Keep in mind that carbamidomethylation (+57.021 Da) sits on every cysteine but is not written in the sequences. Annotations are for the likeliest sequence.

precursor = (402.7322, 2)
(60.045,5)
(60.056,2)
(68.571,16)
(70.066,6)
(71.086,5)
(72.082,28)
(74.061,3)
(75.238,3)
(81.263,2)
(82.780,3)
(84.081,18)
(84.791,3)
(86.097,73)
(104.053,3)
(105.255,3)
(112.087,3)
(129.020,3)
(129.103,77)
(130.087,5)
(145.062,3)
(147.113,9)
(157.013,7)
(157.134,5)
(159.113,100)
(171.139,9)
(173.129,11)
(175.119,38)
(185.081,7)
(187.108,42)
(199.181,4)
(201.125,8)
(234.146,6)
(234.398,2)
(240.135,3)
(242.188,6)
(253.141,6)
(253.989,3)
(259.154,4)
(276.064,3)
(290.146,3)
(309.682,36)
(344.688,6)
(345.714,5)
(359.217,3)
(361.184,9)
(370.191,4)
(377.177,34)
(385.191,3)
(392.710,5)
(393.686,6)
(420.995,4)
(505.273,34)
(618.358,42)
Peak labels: 175.12 is y1 +R, 290.15 is y2 +D, 377.18 is y3 +S, 505.27 is y4 +K, 253.14 is y4++, 618.36 is y5 +L, 309.68 is y5++, 359.22 is y6++ +V, 187.11 is b2 +SV, 60.05 is a1, 159.11 is a2, 242.19 is int LK, 72.08 is immonium V, 84.08 is immonium K-NH3, 86.10 is immonium L/I, 112.09 is immonium R-NH3
Peptide candidates:
1. SVLKSDR (near certain)
PTMs: none; Molecular formula: C33H61N11O12; Calculated mass: 803.4501 Da; Explained intensity: 64%; Bond coverage: 6 of 6; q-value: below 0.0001; Precursor neutral mass: 803.450 Da; Residues whose order the peaks leave open: none

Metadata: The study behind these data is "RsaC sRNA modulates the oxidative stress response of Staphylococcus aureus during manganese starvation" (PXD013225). Species of origin: Staphylococcus aureus. Experimental condition: material: cytoplasmic proteins; method: label-free nanoLC-MS/MS. Protein cleavage by trypsin.